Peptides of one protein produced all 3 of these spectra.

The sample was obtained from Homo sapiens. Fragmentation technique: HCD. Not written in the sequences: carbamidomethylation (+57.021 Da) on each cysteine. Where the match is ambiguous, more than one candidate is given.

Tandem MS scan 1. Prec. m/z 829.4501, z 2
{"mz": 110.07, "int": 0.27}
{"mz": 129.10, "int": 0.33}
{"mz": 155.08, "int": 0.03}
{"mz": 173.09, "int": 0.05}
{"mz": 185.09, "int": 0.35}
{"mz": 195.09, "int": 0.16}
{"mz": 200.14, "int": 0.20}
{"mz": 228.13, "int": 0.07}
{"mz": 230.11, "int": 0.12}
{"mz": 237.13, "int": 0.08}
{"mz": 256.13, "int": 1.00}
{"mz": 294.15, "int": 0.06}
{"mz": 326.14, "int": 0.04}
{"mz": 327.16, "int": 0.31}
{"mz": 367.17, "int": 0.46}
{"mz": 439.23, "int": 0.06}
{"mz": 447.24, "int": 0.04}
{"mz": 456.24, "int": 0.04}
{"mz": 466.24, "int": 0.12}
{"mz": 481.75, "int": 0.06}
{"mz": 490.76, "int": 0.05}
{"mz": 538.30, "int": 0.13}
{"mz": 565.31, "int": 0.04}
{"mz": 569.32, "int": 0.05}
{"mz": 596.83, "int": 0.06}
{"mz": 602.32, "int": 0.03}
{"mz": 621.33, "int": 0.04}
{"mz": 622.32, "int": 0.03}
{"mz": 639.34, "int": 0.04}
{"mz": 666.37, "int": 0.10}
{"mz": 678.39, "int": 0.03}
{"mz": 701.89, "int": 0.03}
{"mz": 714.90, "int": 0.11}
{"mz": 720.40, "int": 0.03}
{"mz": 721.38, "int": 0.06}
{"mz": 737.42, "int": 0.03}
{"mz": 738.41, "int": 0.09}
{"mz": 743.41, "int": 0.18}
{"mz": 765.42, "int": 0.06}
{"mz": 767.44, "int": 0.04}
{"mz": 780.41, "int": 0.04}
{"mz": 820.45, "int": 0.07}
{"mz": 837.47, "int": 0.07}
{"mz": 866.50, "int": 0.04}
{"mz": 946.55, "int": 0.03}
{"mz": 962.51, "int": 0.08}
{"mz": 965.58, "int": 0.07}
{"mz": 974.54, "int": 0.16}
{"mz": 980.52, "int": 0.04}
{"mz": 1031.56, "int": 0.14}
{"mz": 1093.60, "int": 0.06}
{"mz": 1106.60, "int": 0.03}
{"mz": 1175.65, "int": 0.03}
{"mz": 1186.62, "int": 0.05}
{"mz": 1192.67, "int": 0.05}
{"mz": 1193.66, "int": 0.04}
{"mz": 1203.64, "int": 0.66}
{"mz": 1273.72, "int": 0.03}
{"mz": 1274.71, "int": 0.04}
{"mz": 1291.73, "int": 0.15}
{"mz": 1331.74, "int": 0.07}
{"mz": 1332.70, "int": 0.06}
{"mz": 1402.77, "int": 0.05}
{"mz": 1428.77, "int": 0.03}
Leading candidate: [Acetyl]-AAAAKPNNLSLVVHGPG
Probability: 99%
Other possibilities: n/a
Fragment matches:
b3+: 256.13
y12+: 1203.64
y4+: 367.17
b2+: 185.09
b4+: 327.16
Imm-H: 110.07
int. AK: 200.14
b15++: 743.41
int. HG: 195.09
y10-H2O+: 974.54
b13+: 1291.73
b11-H2O++: 538.30
y3+: 230.11
y5+: 466.24
b14++: 714.90
b10-H2O+: 962.51
int. VH: 237.13
y13+: 1331.74
a3+: 228.13
prec-H2O++: 820.45
int. VHG: 294.15
int. PNNL: 439.23
b10-H2O++: 481.75
b12++: 596.83
b11+: 1093.60
y8+: 765.42
b10++: 490.76
y12-NH3+: 1186.62
b12+: 1192.67
y2+: 173.09
y14+: 1402.77
y6+: 565.31
int. PNNLSL: 639.34
int. PNN: 326.14
b13-NH3+: 1274.71
b9++: 447.24
b8+: 780.41
b10+: 980.52
y12++: 602.32
y14++: 701.89
y7+: 678.39
y2-H2O+: 155.08
y11+: 1106.60
b13-H2O+: 1273.72
b12-NH3+: 1175.65
y15++: 737.42

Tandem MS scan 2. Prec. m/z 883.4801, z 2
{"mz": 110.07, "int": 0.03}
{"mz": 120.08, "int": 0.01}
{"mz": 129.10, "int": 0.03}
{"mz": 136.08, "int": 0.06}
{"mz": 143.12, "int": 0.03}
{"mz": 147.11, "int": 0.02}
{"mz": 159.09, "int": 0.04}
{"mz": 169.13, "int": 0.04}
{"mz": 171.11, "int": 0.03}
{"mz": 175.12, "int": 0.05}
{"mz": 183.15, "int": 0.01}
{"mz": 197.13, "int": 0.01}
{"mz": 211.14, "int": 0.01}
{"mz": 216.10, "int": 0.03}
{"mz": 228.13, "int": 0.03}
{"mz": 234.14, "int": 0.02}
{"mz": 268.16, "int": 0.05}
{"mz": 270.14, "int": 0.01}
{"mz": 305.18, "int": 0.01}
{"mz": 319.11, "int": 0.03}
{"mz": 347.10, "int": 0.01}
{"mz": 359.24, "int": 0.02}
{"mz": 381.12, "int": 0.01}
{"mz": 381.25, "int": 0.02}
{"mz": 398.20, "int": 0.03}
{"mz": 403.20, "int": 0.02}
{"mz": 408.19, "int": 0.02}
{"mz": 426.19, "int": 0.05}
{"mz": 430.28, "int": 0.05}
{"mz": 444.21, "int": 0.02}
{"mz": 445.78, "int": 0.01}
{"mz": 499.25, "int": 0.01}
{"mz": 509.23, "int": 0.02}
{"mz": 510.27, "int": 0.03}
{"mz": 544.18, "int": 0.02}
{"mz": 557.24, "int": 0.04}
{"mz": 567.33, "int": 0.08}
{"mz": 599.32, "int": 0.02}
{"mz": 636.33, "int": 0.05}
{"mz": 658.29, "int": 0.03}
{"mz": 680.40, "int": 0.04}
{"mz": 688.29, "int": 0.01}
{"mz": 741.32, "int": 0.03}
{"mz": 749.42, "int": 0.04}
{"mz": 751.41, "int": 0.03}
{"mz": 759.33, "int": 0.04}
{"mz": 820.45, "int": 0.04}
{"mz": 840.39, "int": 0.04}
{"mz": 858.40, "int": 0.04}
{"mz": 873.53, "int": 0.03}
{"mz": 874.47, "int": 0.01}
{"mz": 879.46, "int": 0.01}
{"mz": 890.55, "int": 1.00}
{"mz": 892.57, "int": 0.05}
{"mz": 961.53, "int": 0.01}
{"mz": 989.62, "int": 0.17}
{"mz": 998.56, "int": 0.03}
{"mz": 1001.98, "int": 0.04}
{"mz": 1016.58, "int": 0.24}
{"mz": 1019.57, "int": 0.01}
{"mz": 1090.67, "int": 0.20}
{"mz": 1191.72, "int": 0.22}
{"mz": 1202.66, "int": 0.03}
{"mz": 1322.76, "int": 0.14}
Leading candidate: GLGSEMTTVPLLHAAIR
Probability: 99%
Other possibilities: n/a
Fragment matches:
y8+: 890.55
y11+: 1191.72
y10+: 1090.67
y9+: 989.62
y12+: 1322.76
y5+: 567.33
y4+: 430.28
y1+: 175.12
b5-H2O+: 426.19
b6-H2O+: 557.24
b8-H2O+: 759.33
b9-H2O+: 858.40
int. VP-CO: 169.13
b2+: 171.11
b7-H2O+: 658.29
y8-NH3+: 873.53
Imm-H: 110.07
a2+: 143.12
b3+: 228.13
b5+: 444.21
y3+: 359.24
int. PL-CO: 183.15
int. VP: 197.13
y8++: 445.78
int. PL: 211.14

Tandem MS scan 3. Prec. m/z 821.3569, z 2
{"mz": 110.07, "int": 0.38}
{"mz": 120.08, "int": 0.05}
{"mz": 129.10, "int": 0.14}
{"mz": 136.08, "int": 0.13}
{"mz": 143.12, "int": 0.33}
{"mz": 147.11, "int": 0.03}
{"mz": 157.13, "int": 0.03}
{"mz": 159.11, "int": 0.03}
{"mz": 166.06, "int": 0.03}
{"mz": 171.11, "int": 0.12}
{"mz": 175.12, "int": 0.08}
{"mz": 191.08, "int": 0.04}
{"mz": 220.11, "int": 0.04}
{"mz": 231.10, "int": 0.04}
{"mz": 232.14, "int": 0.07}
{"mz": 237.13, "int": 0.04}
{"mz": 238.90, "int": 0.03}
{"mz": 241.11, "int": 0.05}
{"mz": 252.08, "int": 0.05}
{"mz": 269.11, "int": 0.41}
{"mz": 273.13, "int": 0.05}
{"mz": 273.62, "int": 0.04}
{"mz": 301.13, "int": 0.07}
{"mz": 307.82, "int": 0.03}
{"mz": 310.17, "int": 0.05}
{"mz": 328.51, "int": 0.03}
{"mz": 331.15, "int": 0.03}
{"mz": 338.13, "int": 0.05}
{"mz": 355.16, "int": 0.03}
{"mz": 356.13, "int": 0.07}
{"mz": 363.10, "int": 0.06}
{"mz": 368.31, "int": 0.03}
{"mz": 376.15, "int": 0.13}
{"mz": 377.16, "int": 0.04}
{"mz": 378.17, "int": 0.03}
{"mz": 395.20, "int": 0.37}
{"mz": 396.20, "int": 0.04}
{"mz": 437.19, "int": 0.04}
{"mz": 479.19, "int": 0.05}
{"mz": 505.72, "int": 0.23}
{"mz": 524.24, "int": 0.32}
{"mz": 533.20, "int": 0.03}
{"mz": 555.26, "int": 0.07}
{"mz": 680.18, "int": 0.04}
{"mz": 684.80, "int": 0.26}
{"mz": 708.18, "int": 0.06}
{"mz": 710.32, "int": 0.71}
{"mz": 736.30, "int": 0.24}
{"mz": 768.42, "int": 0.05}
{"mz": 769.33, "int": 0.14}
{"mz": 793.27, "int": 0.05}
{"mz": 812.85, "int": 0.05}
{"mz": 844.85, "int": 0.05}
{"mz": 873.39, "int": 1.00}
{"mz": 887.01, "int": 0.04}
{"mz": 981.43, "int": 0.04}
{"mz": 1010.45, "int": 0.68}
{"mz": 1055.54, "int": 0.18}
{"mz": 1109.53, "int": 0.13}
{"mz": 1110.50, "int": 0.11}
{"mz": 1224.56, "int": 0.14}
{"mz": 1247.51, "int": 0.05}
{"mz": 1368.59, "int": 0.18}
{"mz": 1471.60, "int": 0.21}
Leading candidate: ICGSDVHYWEYGR
Probability: 99%
Other possibilities: n/a
Fragment matches:
y6+: 873.39
y5+: 710.32
y7+: 1010.45
Imm-H: 110.07
y3+: 395.20
y4+: 524.24
y11++: 684.80
y7++: 505.72
y11+: 1368.59
b7+: 769.33
y9+: 1224.56
y8+: 1109.53
Imm-Y: 136.08
y1+: 175.12
int. HY: 301.13
y8++: 555.26
y2+: 232.14
prec-NH3++: 812.85
b10+: 1247.51
int. YWE: 479.19
int. HY-CO: 273.13
y6++: 437.19
int. VH: 237.13
b5+: 533.20
y3-NH3+: 378.17
b3+: 331.15

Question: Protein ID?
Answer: Sorbitol dehydrogenase (SORD, Q00796).

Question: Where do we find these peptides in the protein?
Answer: AAAAKPNNLSLVVHGPG (2-18), ICGSDVHYWEYGR (44-56), GLGSEMTTVPLLHAAIR (274-290).

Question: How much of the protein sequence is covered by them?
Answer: The peptides include 47 of the 357 residues of the protein (13%).